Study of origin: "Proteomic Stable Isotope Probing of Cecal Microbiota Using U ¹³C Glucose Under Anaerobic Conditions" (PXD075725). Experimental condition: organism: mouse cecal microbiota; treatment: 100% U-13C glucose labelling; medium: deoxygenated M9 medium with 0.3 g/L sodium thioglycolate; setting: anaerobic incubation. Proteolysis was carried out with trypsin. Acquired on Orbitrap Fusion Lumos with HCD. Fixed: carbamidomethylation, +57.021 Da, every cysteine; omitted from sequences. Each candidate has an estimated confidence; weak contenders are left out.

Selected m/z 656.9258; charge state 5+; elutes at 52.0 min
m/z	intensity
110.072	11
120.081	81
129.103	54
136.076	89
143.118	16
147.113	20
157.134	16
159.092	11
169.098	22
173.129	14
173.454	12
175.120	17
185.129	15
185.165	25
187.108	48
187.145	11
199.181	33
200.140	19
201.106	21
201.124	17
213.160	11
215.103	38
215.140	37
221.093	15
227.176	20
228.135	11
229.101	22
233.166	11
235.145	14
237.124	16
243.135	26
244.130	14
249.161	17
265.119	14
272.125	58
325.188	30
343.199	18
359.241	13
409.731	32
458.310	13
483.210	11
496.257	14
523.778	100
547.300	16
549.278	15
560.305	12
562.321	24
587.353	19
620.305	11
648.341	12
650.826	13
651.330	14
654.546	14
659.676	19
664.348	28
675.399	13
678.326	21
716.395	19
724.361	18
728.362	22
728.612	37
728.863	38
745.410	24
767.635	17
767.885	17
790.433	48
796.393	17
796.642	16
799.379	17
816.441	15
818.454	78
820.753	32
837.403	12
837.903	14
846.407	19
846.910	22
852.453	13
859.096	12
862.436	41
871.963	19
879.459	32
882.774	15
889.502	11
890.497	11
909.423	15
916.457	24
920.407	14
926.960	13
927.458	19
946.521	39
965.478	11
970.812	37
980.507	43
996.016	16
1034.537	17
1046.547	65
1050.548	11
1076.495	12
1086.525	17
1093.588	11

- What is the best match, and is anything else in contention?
  1. VDGVYTADPEKDPTATKFDHITYEEVIAR [confident]

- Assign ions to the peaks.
  - 136.076: immonium Y
- 120.081: immonium F
- 272.125: b3
- 187.108: a2
- 980.507: y8
- 862.436: y7-NH3
- 215.103: b2
- 970.812: y25+++
- 879.459: y7
- 820.753: y21+++
- 664.348: y17+++
- 916.457: y24+++
- 716.395: y6
- 587.353: y5
- 175.120: y1
- 547.300: y9++
- 996.016: y17++
- 882.774: y23+++
- 244.130: a3
- 458.310: y4
- 359.241: y3
- 859.096: y22+++
- 1093.588: y9
- 110.072: immonium H

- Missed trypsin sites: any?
  The enzyme failed to cut after K11 and K17, giving a count of 2.